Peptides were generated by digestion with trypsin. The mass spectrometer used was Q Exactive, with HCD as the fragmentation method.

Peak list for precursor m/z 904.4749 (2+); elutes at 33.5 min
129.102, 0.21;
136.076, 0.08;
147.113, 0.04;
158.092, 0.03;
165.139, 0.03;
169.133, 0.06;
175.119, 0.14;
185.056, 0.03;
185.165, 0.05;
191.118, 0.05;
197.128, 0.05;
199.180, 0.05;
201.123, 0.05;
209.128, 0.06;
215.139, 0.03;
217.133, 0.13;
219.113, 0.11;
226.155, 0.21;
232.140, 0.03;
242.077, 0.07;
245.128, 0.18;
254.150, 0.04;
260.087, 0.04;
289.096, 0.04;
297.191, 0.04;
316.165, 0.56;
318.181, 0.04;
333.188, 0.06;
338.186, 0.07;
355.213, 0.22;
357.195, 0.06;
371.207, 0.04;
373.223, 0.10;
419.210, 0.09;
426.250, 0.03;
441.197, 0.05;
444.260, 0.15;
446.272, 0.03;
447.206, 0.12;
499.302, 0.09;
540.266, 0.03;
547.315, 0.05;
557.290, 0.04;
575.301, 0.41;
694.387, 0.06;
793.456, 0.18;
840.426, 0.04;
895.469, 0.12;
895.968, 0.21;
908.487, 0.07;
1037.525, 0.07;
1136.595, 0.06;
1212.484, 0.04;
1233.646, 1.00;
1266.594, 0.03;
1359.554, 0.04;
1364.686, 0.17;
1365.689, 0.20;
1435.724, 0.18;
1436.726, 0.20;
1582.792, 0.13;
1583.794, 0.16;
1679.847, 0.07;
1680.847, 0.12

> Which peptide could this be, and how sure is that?
KPFAMPVEDVFTITGR
Probability: 99%

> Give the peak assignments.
{"y(1) +R": 175.119, "y(2) +G": 232.140, "y(3) +T": 333.188, "y(4) +I": 446.272, "y(5) +T": 547.315, "y(6) +F": 694.387, "y(7) +V": 793.456, "y(8) +D": 908.487, "y(9) +E": 1037.525, "y(10) +V": 1136.595, "y(11) +P": 1233.646, "y(12) +M": 1364.686, "y(13) +A": 1435.724, "y(14) +F": 1582.792, "y(15) +P": 1679.847, "y(15)²⁺": 840.426, "b(2) +KP": 226.155, "b(3) +F": 373.223, "b(4) +A": 444.260, "b(5) +M": 575.301, "y(1)-NH3": 158.092, "y(3)-NH3": 316.165, "b(2)-NH3": 209.128, "b(3)-H2O": 355.213, "b(4)-H2O": 426.250, "b(5)-H2O": 557.290, "precursor-H2O²⁺": 895.469, "precursor-NH3²⁺": 895.968, "int PV-CO": 169.133, "int FA-CO": 191.118, "int PV": 197.128, "int TI": 215.139, "int PF-CO": 217.133, "int FA": 219.113, "int PF": 245.128, "int PVED": 441.197, "int PFAM": 447.206, "int PVEDV": 540.266, "y(12) M+1": 1365.689, "y(13) M+1": 1436.726, "y(14) M+1": 1583.794, "y(15) M+1": 1680.847}

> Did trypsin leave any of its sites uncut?
Missed sites: 0.

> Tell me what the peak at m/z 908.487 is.
Ion: y(8). m/z: 908.487. Corresponds to the last 8 residues (DVFTITGR), charge 1+.